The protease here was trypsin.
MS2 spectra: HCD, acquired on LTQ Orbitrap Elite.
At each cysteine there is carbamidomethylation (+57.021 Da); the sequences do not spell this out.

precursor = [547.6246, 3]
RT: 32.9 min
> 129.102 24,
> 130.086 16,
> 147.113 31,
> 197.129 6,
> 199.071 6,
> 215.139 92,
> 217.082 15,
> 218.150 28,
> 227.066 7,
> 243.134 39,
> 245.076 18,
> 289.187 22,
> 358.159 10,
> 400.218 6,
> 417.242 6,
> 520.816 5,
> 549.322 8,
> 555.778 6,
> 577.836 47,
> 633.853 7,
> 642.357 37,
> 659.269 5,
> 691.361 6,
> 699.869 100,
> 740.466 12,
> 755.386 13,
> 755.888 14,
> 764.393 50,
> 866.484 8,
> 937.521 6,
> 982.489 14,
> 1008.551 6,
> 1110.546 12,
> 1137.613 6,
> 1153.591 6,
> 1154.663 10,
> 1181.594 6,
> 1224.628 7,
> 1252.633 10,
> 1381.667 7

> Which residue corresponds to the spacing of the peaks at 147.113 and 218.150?
Difference 71.037, in line with alanine (A) (residue mass 71.037).

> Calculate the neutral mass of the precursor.
The m/z less the proton mass (1.00728), all multiplied by 3, is 1639.852 Da.

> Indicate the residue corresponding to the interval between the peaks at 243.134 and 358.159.
The residue matching the gap of 115.025 is aspartate (D), residue mass 115.027.

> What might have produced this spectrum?
LEDEGGSGRPLLQAAK 0.99

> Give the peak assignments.
- y1-H2O, 129.102
- y1-NH3, 130.086
- y1, 147.113
- a2, 215.139
- internal ED-CO, 217.082
- y2, 218.150
- internal ED-H2O, 227.066
- b2, 243.134
- internal ED, 245.076
- y3, 289.187
- b3, 358.159
- y4-NH3, 400.218
- y4, 417.242
- y10^2, 520.816
- y11^2, 549.322
- y12^2, 577.836
- y13^2, 642.357
- y14-NH3^2, 691.361
- y14^2, 699.869
- y7, 740.466
- y15-H2O^2, 755.386
- y15-H2O^2 iso1, 755.888
- y15^2, 764.393
- y12, 1154.663
- b12, 1224.628

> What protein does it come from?
Talin-1 (TLN1, Q9Y490), residues 598 to 613.

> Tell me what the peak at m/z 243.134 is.
m/z 243.134 = b2; the first 2 residues (LE), charge 1+.

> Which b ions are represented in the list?
b2, b3 and b12.

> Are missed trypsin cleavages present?
No.